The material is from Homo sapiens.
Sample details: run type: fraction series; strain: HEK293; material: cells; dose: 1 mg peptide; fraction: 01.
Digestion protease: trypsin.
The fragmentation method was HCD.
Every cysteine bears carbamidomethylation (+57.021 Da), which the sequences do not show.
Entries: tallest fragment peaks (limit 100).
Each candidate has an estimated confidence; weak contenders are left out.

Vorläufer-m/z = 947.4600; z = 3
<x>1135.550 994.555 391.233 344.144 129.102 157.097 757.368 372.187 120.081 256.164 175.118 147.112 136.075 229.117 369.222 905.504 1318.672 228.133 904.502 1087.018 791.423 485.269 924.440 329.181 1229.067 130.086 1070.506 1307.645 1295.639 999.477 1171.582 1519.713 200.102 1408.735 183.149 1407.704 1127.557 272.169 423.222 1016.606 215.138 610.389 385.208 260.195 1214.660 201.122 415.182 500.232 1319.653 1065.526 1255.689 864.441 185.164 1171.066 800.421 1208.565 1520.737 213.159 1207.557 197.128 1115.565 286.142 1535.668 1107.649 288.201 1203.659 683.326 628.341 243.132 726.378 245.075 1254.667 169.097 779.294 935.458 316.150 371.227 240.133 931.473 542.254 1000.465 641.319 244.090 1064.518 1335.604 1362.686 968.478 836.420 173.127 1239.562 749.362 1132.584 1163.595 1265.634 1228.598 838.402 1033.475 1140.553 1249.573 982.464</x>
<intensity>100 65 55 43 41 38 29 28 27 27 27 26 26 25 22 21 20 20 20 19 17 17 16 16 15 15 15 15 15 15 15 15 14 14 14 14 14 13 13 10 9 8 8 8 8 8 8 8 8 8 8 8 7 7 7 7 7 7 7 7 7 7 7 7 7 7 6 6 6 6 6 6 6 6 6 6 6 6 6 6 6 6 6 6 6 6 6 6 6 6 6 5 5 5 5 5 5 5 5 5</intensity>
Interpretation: (carb)-IVEDAPPIDLQAEAQHASGEVEEPPR
Conf.: 99%
Chemical formula: C121H190N34O45
Theoretical neutral mass: 2839.3624 Da
Mass error: -1.5 ppm
Intensity explained: 34%
Protein match: DNA-directed RNA polymerase II subunit RPB2 (POLR2B, P30876)
Order not shown by the fragments: P7-D9, L10-A14, S18-E20, V21-E23
Annotation:
ion	m/z
y21²⁺	1135.55
VED internal	344.14
a1	129.10
b1	157.10
b2	256.16
y1	175.12
y3	369.22
y20²⁺	1087.02
y17²⁺	924.44
y10	1070.51
y9	999.48
y2	272.17
PPID internal	423.22
b3	385.21
VEDA internal	415.18
b4	500.23
y22²⁺	1171.07
y11 13C	1208.57
y11	1207.56
y6	726.38
y12	1335.60
y23²⁺	1228.60
y7-NH3	838.40